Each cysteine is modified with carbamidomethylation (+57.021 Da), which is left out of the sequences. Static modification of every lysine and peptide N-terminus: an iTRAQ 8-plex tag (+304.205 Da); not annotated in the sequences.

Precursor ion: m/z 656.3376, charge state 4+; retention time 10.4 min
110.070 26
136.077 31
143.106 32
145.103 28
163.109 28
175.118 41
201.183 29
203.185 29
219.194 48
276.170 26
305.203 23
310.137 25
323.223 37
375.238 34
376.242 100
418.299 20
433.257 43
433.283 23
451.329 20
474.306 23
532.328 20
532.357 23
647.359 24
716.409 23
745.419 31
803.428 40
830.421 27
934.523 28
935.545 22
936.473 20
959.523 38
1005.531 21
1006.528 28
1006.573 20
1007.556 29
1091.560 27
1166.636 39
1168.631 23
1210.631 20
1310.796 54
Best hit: QVVNVDHNPPDASAASNQVVTR [highly likely]
Formula: C103[13C]7H180N35[15N]O38
Monoisotopic mass: 2621.3464 Da
Mass error: -9.6 ppm
Intensity explained: 21%
Backbone bonds with an ion: 7 of 21
Measured neutral mass: 2621.321 Da
Residues whose order the peaks leave open: Q1-N8, P9-A15, N17-Q18
Interpreted peaks:
- 110.070: imm. H
- 175.118: y1
- 276.170: y2
- 375.238: y3
- 474.306: y4
- 716.409: y6
- 803.428: y7
- 830.421: b13-H2O 2+
- 1210.631: b8

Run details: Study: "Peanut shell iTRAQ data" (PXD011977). Sample species: Arachis hypogaea. Sample details: run type: fraction series; material: shell; extract: high-pH reversed-phase peptide fraction; itraq channels: mixed treatment conditions. Proteolysis was carried out with trypsin. The measurements were made on TripleTOF 5600.